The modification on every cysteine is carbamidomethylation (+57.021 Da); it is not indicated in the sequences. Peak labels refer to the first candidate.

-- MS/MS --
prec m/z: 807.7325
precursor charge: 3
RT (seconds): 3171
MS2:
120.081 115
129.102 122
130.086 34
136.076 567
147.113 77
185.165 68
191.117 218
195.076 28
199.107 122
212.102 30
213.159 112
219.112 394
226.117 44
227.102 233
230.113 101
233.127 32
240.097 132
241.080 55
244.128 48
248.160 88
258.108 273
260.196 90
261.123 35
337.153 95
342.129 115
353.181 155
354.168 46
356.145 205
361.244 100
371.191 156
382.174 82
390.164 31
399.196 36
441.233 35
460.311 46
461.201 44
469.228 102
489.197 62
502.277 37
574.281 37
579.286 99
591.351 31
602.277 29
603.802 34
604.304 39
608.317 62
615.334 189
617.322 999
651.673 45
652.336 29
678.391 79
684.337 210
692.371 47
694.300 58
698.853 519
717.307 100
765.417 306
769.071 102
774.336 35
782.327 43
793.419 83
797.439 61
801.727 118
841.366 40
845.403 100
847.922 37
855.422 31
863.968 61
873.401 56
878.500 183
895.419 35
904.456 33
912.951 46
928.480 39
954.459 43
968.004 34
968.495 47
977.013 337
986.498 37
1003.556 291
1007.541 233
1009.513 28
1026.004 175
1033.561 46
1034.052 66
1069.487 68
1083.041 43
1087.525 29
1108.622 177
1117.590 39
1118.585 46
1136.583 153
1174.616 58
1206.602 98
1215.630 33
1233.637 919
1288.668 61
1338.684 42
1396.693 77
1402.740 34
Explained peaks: y1+ = 147.113, y2+ = 248.160, y3+ = 361.244, y4+ = 460.311, y5+ = 591.351, y7+ = 765.417, y8+ = 878.500, y9+ = 1007.541, y10+ = 1136.583, y11+ = 1233.637, y11++ = 617.322, y12+ = 1396.693, y12++ = 698.853, b19++ = 1087.525, y1-H2O+ = 129.102, y1-NH3+ = 130.086, y11-H2O+ = 1215.630, y11-H2O++ = 608.317, parent-H2O+++ = 801.727, int(VL-CO) = 185.165, int(AF-CO) = 191.117, int(PE-CO) = 199.107, int(VL) = 213.159, int(AF) = 219.112, int(PE) = 227.102, int(YP-CO) = 233.127, int(YP) = 261.123, int(PEE) = 356.145, int(AFY) = 382.174, int(YPE) = 390.164, int(PEEI) = 469.228, imm F = 120.081, imm Y = 136.076
Assignment: SYKGENKAFYPEEISSMVLTK - 90%
PTMs: none
Monoisotopic mass: 2420.1934 Da
Error: -7.3 ppm
Protein match: Heat shock 70 kDa protein 1-like (HSPA1L, P34931)
Location: 108-128
Species: Homo sapiens

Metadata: Species of origin: Homo sapiens. Fragmentation used: HCD.